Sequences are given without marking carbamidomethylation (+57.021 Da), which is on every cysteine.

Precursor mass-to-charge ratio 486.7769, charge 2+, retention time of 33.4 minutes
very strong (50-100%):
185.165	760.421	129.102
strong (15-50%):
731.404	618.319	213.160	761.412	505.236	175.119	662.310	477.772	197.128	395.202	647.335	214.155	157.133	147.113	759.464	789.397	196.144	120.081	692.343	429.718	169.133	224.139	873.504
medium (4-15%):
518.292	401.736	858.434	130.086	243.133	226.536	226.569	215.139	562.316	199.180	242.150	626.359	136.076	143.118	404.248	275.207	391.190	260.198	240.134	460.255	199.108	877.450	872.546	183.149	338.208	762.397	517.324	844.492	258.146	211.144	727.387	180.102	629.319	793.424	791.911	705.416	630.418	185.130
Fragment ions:
- y1 +R, 175.119
- y3 +SE, 391.190
- y4 +N, 505.236
- y5 +L, 618.319
- y6 +I, 731.404
- y7 +L, 844.492
- b2 +QL, 242.150
- b2-H2O, 224.139
- b3-NH3, 338.208
- a2, 214.155
- p-H2O^2, 477.772
Ranking:
1. QLILNSER, very strong, 99%
Monoisotopic mass: 971.5400 Da | Intensity explained: 22% | Cleavages seen: 6 of 7 | Species: Fervidobacterium pennivorans | Precursor neutral mass: 971.539 Da
Apparently also in the isolation window: VIEILEKK (2+, m/z 486.31): y1 147.113, b2 213.160, y2 275.207, y3 404.248, y5 630.418, y6 759.464, y7 872.546

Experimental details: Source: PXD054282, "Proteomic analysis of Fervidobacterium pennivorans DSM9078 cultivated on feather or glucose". Organism: Fervidobacterium pennivorans DSM 9078. The sample: strain: DSM 9078; genome: CP003260. The peptides result from digestion with trypsin. The instrument was Orbitrap Exploris 480.